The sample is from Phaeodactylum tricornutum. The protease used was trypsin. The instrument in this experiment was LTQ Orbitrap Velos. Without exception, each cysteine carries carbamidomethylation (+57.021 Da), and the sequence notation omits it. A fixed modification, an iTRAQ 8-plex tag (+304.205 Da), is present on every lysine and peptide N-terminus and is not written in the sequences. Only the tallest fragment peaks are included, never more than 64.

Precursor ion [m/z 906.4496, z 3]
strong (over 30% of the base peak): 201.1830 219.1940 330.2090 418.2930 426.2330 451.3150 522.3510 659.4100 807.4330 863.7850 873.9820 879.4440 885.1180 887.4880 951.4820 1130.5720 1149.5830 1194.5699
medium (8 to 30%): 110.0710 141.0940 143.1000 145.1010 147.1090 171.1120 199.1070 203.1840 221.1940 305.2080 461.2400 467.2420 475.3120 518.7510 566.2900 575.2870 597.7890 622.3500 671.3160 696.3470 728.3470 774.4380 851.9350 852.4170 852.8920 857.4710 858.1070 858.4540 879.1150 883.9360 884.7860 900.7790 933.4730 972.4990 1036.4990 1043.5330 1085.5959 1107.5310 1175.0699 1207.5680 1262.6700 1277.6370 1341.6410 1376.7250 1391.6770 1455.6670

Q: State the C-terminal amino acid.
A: K (lysine).

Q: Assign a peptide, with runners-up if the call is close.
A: {"LGM(ox)GQGSPTINFSADM(ox)DHAK": "99%"}

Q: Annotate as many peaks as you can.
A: 885.12 precursor-CH4SO³⁺; 951.48 b7; 418.29 b1; 451.32 y1; 522.35 y2; 659.41 y3; 1149.58 b9; 887.49 b7-CH4SO; 1130.57 y8-CH4SO; 1194.57 y8; 426.23 PTIN internal; 330.21 y3²⁺; 807.43 b5; 622.35 b3; 461.24 y5²⁺; 774.44 y4; 1262.67 b10; 1391.68 y10-CH4SO; 883.94 y13²⁺; 728.35 y10²⁺; 972.50 y6-CH4SO; 900.78 precursor-NH3³⁺; 110.07 H immonium; 1455.67 y10; 1107.53 y7; 475.31 b2; 199.11 PT internal; 933.47 b7-H2O; 1043.53 y7-CH4SO; 1341.64 y9; 1036.50 y6; 597.79 y8²⁺; 671.32 y9²⁺; 1277.64 y9-CH4SO; 851.94 y13-CH4SO²⁺; 171.11 PT-CO internal; 518.75 y6²⁺; 1376.73 b11; 857.47 y5-CH4SO; 696.35 y10-CH4SO²⁺

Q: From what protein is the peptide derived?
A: Uncharacterized protein (PTTT1_LOCUS14622, A0A8J9X2I6), residues 379 to 398.

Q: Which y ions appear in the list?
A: y1, y2, y3, y4, y5, y6, y7, y8, y9, y10 and y13.

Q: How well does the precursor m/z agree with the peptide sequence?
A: Calculated m/z: 906.4543; error: -5.2 ppm.

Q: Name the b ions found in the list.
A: b1, b2, b3, b5, b7, b9, b10 and b11.